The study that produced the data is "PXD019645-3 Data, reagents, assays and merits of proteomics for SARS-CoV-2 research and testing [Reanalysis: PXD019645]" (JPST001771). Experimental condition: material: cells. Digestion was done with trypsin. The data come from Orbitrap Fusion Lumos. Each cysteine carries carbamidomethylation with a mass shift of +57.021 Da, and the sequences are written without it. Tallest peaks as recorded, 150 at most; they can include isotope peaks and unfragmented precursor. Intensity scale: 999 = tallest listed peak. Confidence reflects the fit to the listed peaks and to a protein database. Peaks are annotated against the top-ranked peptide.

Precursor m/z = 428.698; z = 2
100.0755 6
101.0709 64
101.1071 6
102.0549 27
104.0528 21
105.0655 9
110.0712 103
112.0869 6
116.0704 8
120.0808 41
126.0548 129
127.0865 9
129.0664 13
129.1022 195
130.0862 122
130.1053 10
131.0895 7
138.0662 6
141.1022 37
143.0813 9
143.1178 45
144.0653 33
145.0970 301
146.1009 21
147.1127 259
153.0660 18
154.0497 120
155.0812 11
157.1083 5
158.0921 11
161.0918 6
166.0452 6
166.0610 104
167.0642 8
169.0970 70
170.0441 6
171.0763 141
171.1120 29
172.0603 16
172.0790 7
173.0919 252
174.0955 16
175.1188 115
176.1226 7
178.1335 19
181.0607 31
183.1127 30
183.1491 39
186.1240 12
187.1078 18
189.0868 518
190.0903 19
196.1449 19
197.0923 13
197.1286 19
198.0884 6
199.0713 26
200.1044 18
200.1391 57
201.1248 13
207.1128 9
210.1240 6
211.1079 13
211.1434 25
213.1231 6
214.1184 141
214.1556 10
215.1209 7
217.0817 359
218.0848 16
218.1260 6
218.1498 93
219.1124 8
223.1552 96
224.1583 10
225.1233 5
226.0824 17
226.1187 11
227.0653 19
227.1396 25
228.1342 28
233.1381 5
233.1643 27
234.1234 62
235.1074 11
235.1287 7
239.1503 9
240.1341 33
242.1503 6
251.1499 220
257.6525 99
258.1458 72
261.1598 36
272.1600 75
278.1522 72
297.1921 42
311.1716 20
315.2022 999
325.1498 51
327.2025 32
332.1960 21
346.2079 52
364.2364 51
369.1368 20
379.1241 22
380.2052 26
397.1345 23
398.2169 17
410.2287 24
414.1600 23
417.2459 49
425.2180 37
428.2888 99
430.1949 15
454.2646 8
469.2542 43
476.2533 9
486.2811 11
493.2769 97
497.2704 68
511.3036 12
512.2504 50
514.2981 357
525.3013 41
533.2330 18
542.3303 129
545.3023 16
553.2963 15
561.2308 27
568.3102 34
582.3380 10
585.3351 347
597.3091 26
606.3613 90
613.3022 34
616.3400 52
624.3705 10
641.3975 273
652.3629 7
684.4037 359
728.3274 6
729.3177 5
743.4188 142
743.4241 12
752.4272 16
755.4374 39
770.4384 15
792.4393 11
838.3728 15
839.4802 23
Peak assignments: 101.0709 [a1] | 101.1071 [imm K] | 104.0528 [imm M] | 120.0808 [imm F] | 129.1022 [y1-H2O] | 130.0862 [y1-NH3] | 130.1053 [y1-H2O isotope] | 131.0895 [y1-NH3 isotope] | 147.1127 [y1] | 226.0824 [b2-H2O] | 227.0653 [b2-NH3] | 278.1522 [y2] | 414.1600 [b4-H2O] | 425.2180 [y3] | 512.2504 [y4] | 561.2308 [b5-H2O] | 613.3022 [y5] | 728.3274 [y6]
Candidate: QDTSFMK
Match probability: 90%
Alternative assignments: none in contention
Mods: none; Matched intensity: 11%; Measured neutral mass: 855.381 Da
Probable co-eluting peptide: IHIFAQK [z=2] - 251.1499 [b2] | 346.2079 [y3] | 493.2769 [y4] | 511.3036 [b4] | 582.3380 [b5] | 606.3613 [y5] | 743.4188 [y6]